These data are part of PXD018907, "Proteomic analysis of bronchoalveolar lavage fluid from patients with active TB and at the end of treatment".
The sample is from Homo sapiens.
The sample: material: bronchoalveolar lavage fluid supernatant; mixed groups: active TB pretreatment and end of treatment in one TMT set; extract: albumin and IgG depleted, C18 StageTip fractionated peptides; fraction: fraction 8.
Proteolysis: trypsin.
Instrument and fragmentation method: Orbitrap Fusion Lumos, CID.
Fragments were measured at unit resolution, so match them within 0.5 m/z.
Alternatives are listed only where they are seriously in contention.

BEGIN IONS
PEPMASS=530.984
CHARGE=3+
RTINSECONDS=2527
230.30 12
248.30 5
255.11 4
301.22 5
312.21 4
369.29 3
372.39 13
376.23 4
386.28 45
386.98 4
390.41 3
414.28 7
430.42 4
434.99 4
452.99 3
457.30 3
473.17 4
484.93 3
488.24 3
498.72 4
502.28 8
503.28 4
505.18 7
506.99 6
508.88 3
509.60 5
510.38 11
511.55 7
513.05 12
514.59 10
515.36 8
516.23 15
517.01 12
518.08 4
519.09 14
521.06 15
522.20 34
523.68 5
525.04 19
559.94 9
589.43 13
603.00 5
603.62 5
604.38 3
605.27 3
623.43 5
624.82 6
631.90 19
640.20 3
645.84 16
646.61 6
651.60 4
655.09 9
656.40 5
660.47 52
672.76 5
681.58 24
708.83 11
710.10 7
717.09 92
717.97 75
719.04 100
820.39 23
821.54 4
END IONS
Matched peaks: 473.17 (y5), 820.39 (y8 +PYS), 589.43 (y9²⁺ +K[TMT6plex]), 645.84 (y10²⁺ +L), 301.22 (b1 +[TMT6plex]-A), 414.28 (b2 +L), 516.23 (b5²⁺ +K[TMT6plex]PY), 559.94 (b6²⁺ +S), 631.90 (b8²⁺ +SG), 660.47 (b9²⁺ +G), 708.83 (b10²⁺ +P), 386.28 (y4 or a2), 525.04 (prec-H2O³⁺), 821.54 (y8 isotope)
Interpretation: [TMT6plex]-ALK[TMT6plex]PYSSGGPR (prob. 99%)
Modified residues: a TMT 6/10/11-plex tag on the N-terminus and a TMT 6/10/11-plex tag on K3
Formula: C66[13C]8H121N17[15N]2O19
Calculated mass: 1589.9295 Da
Matched intensity: 29%
Observed mass: 1589.930 Da
Peptide ends: one end was not made by the enzyme
Order not fixed by the main ion series: P4-Y5, S7-G8